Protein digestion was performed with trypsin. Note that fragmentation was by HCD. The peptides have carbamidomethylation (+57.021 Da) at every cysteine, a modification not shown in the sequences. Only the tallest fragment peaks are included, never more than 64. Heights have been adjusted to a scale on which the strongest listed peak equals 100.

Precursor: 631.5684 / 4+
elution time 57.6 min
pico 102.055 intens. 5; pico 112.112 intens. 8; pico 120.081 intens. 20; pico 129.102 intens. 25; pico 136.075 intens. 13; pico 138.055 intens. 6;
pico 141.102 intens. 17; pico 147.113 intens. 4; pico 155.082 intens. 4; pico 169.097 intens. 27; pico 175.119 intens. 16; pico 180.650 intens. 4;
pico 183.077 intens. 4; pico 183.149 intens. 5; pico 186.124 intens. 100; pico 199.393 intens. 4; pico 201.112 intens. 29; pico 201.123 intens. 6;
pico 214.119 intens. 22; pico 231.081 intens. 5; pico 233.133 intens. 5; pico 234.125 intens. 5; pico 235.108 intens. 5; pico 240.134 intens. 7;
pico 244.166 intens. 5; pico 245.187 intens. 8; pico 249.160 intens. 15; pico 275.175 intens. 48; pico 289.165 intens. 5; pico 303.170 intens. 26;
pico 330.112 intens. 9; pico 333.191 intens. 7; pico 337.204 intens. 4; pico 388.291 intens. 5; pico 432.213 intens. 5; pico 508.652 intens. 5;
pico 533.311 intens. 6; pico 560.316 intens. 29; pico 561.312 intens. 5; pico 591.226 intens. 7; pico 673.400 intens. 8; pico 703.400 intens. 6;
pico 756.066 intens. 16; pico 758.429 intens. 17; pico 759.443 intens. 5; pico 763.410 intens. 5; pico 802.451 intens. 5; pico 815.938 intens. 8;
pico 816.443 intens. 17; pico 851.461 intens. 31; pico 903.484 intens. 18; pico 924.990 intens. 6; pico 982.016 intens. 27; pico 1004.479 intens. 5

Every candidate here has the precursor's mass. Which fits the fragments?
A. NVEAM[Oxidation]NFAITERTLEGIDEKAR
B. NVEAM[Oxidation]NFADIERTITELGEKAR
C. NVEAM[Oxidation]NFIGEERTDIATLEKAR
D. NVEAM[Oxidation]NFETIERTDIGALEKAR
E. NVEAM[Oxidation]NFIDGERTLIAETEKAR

B fits best.

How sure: near certain, 99%
Identified fragments: 175.119 is y1; 560.316 is y5; 673.400 is y6; 337.204 is y6++; 903.484 is y8; 758.429 is y13++; 815.938 is y14++; 851.461 is y15++; 924.990 is y16++; 982.016 is y17++; 214.119 is b2; 186.124 is a2; 102.055 is Imm-E; 120.081 is Imm-F